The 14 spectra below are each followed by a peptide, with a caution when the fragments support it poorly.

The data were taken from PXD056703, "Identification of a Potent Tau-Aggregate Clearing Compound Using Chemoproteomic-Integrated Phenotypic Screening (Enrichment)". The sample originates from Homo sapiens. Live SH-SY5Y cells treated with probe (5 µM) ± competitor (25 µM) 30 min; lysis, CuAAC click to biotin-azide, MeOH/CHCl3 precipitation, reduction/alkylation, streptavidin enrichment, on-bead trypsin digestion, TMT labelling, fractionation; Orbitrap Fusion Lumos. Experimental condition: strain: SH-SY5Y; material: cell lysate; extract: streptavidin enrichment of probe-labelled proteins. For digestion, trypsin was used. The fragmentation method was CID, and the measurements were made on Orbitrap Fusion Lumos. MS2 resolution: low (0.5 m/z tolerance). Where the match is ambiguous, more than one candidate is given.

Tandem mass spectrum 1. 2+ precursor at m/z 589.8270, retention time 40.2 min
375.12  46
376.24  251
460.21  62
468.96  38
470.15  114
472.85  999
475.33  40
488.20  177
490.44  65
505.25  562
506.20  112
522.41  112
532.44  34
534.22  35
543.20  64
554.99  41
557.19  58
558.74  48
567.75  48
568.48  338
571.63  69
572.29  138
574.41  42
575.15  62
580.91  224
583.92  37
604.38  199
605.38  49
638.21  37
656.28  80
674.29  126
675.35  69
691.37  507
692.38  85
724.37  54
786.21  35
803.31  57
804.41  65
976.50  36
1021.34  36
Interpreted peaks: y1 at 376.24; y2 at 505.25; y3 at 604.38; y4 at 691.37; y5 at 804.41; y7 at 976.50; b4 at 375.12; b5 at 488.20; b6 at 575.15; b7 at 674.29; b8 at 803.31; b5-18 at 470.15; b6-18 at 557.19; b7-18 at 656.28; parent-18^2 at 580.91; y2 13C at 506.20; y3 13C at 605.38; b7 13C at 675.35; y4 13C at 692.38
Hits:
1) TTGDISVEK[TMT6plex] | 99%

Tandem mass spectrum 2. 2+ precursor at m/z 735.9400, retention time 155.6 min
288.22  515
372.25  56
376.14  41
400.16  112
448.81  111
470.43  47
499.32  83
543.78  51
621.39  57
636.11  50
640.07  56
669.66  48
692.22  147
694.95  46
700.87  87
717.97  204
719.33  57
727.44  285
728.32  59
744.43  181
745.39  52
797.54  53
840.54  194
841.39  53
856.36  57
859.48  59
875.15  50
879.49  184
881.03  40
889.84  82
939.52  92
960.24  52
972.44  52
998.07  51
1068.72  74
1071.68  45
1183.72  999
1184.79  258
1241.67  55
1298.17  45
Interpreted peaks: y2 at 288.22; y6 at 744.43; y7 at 859.48; y8 at 972.44; y9 at 1071.68; b2 at 400.16; b3 at 499.32; b6 at 840.54; b7 at 939.52; b8 at 1068.72; b9 at 1183.72; a2 at 372.25; y6 13C at 745.39
Hits:
1) [TMT6plex]-GLVLDIVEDLR | 99%

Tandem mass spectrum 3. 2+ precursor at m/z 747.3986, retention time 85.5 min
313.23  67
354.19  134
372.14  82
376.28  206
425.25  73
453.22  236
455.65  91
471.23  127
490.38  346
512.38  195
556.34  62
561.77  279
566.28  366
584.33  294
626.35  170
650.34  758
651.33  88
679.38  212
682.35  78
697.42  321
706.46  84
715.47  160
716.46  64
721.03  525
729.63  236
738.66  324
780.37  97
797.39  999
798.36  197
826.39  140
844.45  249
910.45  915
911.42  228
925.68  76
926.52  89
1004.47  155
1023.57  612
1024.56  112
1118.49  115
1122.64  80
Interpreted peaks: y1 at 376.28; y2 at 490.38; y3 at 650.34; y4 at 797.39; y5 at 910.45; y5^2 at 455.65; y6 at 1023.57; y6^2 at 512.38; y7 at 1122.64; y7^2 at 561.77; y8^2 at 626.35; b3 at 372.14; b4 at 471.23; b5 at 584.33; b6 at 697.42; b7 at 844.45; b8 at 1004.47; b9 at 1118.49; y4-17 at 780.37; b3-18 at 354.19; b4-18 at 453.22; b5-18 at 566.28; b6-18 at 679.38; b7-18 at 826.39; a5 at 556.34; parent-18^2 at 738.66; y3 13C at 651.33; y4 13C at 798.36; y5 13C at 911.42; y6 13C at 1024.56
Hits:
1) ELEVLLM[Oxidation]C[Carbamidomethyl]NK[TMT6plex] | 99%

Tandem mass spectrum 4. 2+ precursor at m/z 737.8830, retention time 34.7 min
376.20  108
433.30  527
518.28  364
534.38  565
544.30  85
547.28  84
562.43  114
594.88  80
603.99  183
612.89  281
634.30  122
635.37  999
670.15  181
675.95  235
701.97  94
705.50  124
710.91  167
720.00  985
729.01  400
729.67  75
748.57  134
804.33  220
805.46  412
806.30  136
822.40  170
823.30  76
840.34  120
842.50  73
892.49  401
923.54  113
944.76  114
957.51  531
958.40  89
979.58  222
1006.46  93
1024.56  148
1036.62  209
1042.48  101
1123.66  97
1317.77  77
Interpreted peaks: y1 at 376.20; y2 at 433.30; y3 at 534.38; y4 at 635.37; y5 at 748.57; y6 at 805.46; y7 at 892.49; y8 at 979.58; y9 at 1036.62; y10 at 1123.66; y10^2 at 562.43; y11^2 at 612.89; b7 at 670.15; b9 at 840.34; b11 at 1042.48; y11-18^2 at 603.99; b9-18 at 822.40; parent-18^2 at 729.01; parent-17^2 at 729.67; y6 13C at 806.30
Hits:
1) YSTSGSSGLTTGK[TMT6plex] | 99%

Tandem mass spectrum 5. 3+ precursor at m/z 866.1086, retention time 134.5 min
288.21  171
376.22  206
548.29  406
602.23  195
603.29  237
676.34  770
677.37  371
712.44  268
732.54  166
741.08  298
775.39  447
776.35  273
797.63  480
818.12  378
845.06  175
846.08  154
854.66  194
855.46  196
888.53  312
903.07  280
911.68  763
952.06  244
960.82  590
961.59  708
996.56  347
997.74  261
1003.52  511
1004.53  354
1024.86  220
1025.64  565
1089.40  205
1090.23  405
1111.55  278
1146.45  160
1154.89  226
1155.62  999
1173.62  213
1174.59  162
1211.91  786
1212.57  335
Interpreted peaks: y15^2 at 741.08; y17^2 at 797.63; y20^2 at 996.56; y24^2 at 1155.62; b19^2 at 960.82; b21^2 at 1089.40; b22^2 at 1154.89; b24^2 at 1211.91; y5 or b4 at 548.29; y21^2 or b20^2 at 1024.86
Hits:
1) [TMT6plex]-GGFGGGR[Dimethyl]RGGPGGPPGPLMEQMGGR | 40%
2) [TMT6plex]-GGFGGGRR[Dimethyl]GGPGGPPGPLMEQMGGR | 40%
The doubt is over which residue is modified.

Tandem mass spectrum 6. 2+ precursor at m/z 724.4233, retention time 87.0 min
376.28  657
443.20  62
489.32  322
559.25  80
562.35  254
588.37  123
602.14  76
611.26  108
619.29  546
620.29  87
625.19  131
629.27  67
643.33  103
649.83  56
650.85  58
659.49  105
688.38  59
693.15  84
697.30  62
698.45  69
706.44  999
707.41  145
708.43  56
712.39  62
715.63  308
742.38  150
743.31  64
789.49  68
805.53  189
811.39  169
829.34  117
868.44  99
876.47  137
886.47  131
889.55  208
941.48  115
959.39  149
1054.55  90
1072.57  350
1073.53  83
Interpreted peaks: y1 at 376.28; y2 at 489.32; y3 at 588.37; y4 at 659.49; y6 at 889.55; b6 at 559.25; b8 at 789.49; b10 at 959.39; b11 at 1072.57; b5-17 at 443.20; b10-18 at 941.48; b11-18 at 1054.55; parent-18^2 at 715.63; b11 13C at 1073.53
Hits:
1) MLSAGVTEAVLK[TMT6plex] | 99%

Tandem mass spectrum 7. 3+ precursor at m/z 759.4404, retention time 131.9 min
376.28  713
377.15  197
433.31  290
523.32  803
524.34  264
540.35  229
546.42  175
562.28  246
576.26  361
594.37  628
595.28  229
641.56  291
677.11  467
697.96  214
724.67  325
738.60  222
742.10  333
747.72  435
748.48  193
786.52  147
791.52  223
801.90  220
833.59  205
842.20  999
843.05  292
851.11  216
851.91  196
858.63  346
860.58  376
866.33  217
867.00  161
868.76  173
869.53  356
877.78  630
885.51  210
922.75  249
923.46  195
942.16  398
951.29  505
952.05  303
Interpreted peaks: y1 at 376.28; y2 at 523.32; y3 at 594.37; b5 at 540.35; b12^2 at 641.56; b13^2 at 677.11; b16^2 at 842.20; b17^2 at 877.78; b18^2 at 951.29; b18-18^2 at 942.16; y3-18 or b11-18^2 at 576.26; b17-18^2 or y14^2 at 868.76; y1 13C at 377.15; y2 13C at 524.34; y3 13C at 595.28
Hits:
1) LVTLISQQATLLASNEAFK[TMT6plex] | 60%

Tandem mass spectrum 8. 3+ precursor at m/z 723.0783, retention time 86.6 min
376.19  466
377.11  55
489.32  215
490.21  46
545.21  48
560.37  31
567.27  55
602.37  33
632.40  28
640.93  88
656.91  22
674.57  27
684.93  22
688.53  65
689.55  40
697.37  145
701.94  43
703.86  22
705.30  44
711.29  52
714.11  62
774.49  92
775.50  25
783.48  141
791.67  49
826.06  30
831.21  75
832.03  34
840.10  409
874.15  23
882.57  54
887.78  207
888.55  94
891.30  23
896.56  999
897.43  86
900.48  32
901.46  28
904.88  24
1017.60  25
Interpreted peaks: y1 at 376.19; y2 at 489.32; y3 at 602.37; y5 at 774.49; b8^2 at 567.27; b9^2 at 640.93; b10^2 at 697.37; b12^2 at 783.48; b13^2 at 840.10; b14^2 at 896.56; y6 or b14-18^2 at 887.78; y1 13C at 377.11; y2 13C at 490.21; y5 13C at 775.50
Hits:
1) K[TMT6plex]AYVEANQM[Oxidation]LGDLIK[TMT6plex] | 65%
2) [TMT6plex]-KAYVEANQM[Oxidation]LGDLIK[TMT6plex] | 30%
The doubt is over which residue is modified.

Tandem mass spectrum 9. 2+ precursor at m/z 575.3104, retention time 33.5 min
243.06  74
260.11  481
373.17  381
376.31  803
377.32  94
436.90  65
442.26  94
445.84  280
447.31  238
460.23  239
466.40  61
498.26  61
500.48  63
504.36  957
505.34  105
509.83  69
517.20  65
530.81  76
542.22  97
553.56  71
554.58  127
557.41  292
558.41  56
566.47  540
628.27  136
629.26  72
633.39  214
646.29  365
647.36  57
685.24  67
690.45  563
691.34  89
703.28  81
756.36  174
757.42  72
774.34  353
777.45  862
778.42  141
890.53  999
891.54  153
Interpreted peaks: y1 at 376.31; y2 at 447.31; y3 at 504.36; y4 at 633.39; y5 at 690.45; y6 at 777.45; y7 at 890.53; y7^2 at 445.84; y8^2 at 509.83; b2 at 260.11; b3 at 373.17; b4 at 460.23; b5 at 517.20; b6 at 646.29; b7 at 703.28; b8 at 774.34; y7-18^2 at 436.90; b2-17 at 243.06; b4-18 at 442.26; b6-18 at 628.27; b7-18 at 685.24; b8-18 at 756.36; parent-18^2 at 566.47; y1 13C at 377.32; y3 13C at 505.34; b6 13C at 647.36; y5 13C at 691.34; y6 13C at 778.42; y7 13C at 891.54
Hits:
1) MQLSGEGAK[TMT6plex] | 99%

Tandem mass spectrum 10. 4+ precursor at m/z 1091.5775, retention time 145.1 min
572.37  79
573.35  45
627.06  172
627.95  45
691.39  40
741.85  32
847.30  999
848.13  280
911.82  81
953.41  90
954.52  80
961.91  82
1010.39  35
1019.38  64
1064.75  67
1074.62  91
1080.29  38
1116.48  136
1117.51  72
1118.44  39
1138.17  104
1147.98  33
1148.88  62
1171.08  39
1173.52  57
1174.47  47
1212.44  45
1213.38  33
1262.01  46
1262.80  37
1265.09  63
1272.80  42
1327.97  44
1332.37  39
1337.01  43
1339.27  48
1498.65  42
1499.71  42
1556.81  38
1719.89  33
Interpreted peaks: y3 at 572.37; y7^2 at 627.06; y11^2 at 847.30; y14^2 at 1019.38; y18^2 at 1262.01; b8 at 953.41; b9 at 1116.48; b10 at 1173.52; b13 at 1498.65; y15-18^2 at 1074.62; b17-18^2 or y13^2 at 961.91; b9 13C at 1117.51; b10 13C at 1174.47; b13 13C at 1499.71
Hits:
1) YYPTAEEVYGPEVETIVQEEDTQPLTEPIIK[TMT6plex]PVK[TMT6plex] | 90%

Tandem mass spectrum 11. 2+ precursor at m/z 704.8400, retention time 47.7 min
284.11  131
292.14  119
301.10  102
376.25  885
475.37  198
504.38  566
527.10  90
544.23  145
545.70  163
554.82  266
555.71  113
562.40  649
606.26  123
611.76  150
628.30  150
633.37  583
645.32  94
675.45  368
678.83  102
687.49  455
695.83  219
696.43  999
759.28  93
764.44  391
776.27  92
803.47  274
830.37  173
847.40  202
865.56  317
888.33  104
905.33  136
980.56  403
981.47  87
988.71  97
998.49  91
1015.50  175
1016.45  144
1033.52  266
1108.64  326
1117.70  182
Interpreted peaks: y1 at 376.25; y2 at 504.38; y3 at 633.37; y4 at 764.44; y5 at 865.56; y6 at 980.56; y7 at 1108.64; y7^2 at 554.82; y8^2 at 611.76; b2 at 301.10; b4 at 544.23; b5 at 645.32; b6 at 776.27; b7 at 905.33; b8 at 1033.52; b2-17 at 284.11; b5-17 at 628.30; b6-17 at 759.28; b7-17 at 888.33; b8-18 at 1015.50; parent-18^2 at 695.83; y6 13C at 981.47
Hits:
1) WNQDTMEQK[TMT6plex] | 99%

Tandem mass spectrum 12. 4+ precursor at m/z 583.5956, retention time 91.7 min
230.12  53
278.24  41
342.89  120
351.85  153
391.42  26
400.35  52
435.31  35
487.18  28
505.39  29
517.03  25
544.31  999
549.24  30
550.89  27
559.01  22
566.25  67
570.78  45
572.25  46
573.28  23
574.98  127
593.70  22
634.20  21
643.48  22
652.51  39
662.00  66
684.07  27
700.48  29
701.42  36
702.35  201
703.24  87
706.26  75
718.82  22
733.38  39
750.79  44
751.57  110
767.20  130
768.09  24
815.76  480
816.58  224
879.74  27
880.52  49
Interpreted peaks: y12^2 at 662.00; y14^2 at 767.20; y15^2 at 815.76; y15^3 at 544.31; b4 at 702.35; b4^2 at 351.85; b4-18^2 at 342.89; b4 13C at 703.24
Hits:
1) NTK[TMT6plex]EPPLSLTIHLTSPVVR | 90%

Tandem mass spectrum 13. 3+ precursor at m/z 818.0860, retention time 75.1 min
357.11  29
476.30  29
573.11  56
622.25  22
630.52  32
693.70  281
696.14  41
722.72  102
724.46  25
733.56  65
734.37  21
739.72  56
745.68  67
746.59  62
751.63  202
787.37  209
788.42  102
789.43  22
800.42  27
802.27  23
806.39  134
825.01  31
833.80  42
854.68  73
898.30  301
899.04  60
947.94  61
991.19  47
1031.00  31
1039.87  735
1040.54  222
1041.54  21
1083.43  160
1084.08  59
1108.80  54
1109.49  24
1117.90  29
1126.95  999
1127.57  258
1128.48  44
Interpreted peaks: y4 at 476.30; y7 at 787.37; y10^2 at 696.14; y13^2 at 854.68; y14^2 at 898.30; y16^2 at 991.19; y17^2 at 1039.87; y17^3 at 693.70; y18^2 at 1083.43; y18^3 at 722.72; y19^2 at 1126.95; y19^3 at 751.63; y8-17 at 1127.57; b4-18 at 357.11; y7 13C at 788.42; y8-17 13C at 1128.48
Hits:
1) SISSPSVSSETMDK[TMT6plex]PVDLSTR | 99%

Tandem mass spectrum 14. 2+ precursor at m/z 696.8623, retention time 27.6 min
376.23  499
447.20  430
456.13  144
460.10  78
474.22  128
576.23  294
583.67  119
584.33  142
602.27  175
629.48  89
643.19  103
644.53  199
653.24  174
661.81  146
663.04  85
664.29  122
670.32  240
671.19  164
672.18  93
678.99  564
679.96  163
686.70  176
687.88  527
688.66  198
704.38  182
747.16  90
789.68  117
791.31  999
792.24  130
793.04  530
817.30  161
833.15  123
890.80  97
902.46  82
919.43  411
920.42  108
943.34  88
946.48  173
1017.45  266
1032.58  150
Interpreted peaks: y1 at 376.23; y2 at 447.20; y3 at 576.23; y4 at 704.38; y5 at 791.31; y6 at 919.43; y6^2 at 460.10; y7 at 1032.58; b5 at 474.22; b6 at 602.27; b8 at 817.30; b9 at 946.48; b10 at 1017.45; y6-17 at 902.46; b5-18 at 456.13; b6-18 at 584.33; parent-18^2 at 687.88; y5 13C at 792.24; y6 13C at 920.42
Hits:
1) DSGTLQSQEAK[TMT6plex] | 99%